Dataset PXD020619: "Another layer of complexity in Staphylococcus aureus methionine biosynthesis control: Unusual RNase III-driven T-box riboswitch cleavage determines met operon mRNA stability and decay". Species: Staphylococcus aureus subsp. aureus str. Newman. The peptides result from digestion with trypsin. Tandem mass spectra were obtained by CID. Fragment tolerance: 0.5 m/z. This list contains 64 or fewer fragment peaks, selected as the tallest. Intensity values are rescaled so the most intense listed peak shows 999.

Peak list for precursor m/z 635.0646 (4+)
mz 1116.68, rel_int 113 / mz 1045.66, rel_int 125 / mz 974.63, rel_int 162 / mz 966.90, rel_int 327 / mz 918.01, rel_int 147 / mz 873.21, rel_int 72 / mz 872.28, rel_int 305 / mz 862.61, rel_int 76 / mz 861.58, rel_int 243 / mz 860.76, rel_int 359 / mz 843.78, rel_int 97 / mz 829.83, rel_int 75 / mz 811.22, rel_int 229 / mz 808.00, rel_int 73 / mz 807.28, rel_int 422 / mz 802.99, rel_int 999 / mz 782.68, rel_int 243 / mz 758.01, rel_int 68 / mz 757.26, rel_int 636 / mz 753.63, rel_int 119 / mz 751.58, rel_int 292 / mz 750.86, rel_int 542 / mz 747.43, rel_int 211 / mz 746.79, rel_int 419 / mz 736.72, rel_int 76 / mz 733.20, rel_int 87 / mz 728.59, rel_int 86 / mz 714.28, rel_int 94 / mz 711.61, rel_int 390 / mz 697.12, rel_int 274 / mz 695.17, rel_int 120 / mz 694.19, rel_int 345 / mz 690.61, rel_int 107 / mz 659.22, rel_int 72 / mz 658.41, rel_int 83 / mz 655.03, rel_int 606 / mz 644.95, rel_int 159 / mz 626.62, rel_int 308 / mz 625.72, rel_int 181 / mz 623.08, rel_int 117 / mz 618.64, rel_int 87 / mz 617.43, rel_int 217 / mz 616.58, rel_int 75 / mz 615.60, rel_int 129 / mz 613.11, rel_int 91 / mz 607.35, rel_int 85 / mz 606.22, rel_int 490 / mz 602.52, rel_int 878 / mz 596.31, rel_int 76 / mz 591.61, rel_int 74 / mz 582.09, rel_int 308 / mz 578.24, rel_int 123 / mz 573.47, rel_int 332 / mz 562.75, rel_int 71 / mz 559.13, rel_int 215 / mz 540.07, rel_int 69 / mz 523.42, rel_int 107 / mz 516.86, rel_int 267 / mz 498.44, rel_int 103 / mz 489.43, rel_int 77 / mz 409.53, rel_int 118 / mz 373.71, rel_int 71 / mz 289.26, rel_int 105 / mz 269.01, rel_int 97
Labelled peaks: [(802.99, "y21^3+"), (757.26, "y20^3+"), (655.03, "b11^2+"), (606.22, "b5"), (746.79, "b13^2+ or y6"), (711.61, "b12^2+"), (860.76, "y15^2+"), (573.47, "b10^2+"), (966.90, "y17^2+"), (697.12, "y12^2+"), (516.86, "b9^2+"), (782.68, "b14^2+"), (811.22, "y14^2+"), (617.43, "y5"), (559.13, "y10^2+"), (974.63, "y8"), (644.95, "y17^3+"), (918.01, "y16^2+"), (615.60, "y11^2+"), (1045.66, "y9"), (753.63, "y13^2+"), (1116.68, "y10"), (523.42, "y9^2+"), (690.61, "y18^3+"), (498.44, "b13^3+"), (269.01, "b2"), (714.28, "y19^3+"), (607.35, "b5 13C"), (489.43, "y4"), (373.71, "y6^2+")]
Top candidate: MHEAHPDVDIYIAALDEKLNDK
Certainty: near certain, 99%
Other contenders: none in contention
Formula: C111H173N29O37S
Monoisotopic mass: 2536.2268 Da
Precursor mass error: +1.0 ppm
Share of listed intensity explained: 56%
Bonds covered: 17 of 21
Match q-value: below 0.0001
Protein match: Uracil phosphoribosyltransferase (upp, A6QIV6)
Taxon: Staphylococcus aureus
Precursor neutral mass: 2536.229 Da
Stretches of unproven order: L15-D16, L19-K22